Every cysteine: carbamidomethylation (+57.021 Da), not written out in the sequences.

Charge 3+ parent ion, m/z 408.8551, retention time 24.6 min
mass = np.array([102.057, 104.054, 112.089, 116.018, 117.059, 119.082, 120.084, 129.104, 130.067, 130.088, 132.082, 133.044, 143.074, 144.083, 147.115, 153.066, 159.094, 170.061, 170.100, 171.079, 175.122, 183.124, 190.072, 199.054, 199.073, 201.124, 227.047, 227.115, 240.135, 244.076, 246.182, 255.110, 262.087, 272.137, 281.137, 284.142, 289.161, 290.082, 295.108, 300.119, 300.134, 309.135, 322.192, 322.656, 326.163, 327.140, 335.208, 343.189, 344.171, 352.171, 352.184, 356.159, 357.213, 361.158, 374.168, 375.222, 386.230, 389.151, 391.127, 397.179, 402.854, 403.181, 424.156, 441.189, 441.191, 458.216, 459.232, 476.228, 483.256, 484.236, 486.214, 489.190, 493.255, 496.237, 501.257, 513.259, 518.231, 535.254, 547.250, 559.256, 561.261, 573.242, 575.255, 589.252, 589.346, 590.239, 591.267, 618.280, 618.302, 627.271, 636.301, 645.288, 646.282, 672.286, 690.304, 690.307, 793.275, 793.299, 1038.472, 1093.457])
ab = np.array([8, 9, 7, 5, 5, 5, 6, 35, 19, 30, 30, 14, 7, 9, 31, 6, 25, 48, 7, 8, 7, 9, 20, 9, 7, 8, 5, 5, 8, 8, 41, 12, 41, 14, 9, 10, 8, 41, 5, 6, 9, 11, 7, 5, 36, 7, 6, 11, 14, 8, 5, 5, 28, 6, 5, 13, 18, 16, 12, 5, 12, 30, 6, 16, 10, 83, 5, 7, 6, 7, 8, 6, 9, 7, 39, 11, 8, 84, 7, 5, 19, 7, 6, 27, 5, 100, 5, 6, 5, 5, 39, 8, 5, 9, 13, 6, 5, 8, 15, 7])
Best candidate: WRDMTCEVK
Match probability: 99%
Not ruled out: none
Modifications: only the fixed ones; Monoisotopic mass: 1223.5427 Da; Mass error: +0.6 ppm; Explained intensity: 43%; Backbone bonds with an ion: 8 of 8; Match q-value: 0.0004; From protein: Regenerating islet-derived protein 3-beta (Reg3b, P35230); Location: 158-166; Protein's organism: Mus musculus; Observed mass: 1223.543 Da; Stretches of unproven order: none
Annotated peaks: 104.054 -> immonium M | 112.089 -> immonium R-NH3 | 130.088 -> y1-NH3 | 133.044 -> immonium C(cam) | 147.115 -> y1 | 159.094 -> immonium W | 246.182 -> y2 | 326.163 -> b2-NH3 | 343.189 -> b2 | 357.213 -> y3-H2O | 375.222 -> y3 | 389.151 -> internal CEV | 391.127 -> internal TCE | 402.854 -> prec-H2O 3+ | 403.181 -> prec-NH3 3+ | 441.189 -> b3-NH3 | 458.216 -> b3 | 518.231 -> y4-NH3 | 535.254 -> y4 | 561.261 -> a4 | 589.252 -> b4 | 618.302 -> y5-H2O | 636.301 -> y5 | 672.286 -> b5-H2O | 690.304 -> b5 | 1038.472 -> y8

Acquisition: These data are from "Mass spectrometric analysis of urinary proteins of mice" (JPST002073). Origin (species): Mus musculus. The study identifies urinary proteins that rise when proximal tubular endocytic uptake via megalin is lost. Urine from conditional megalin knockout mice was compared with control mice, and urine from cilastatin-treated C57BL/6J mice with vehicle-treated mice, with four mice per group and two injections per sample. Experimental condition: material: urine. The digest was prepared with trypsin. Tandem mass spectra were obtained on TripleTOF 5600.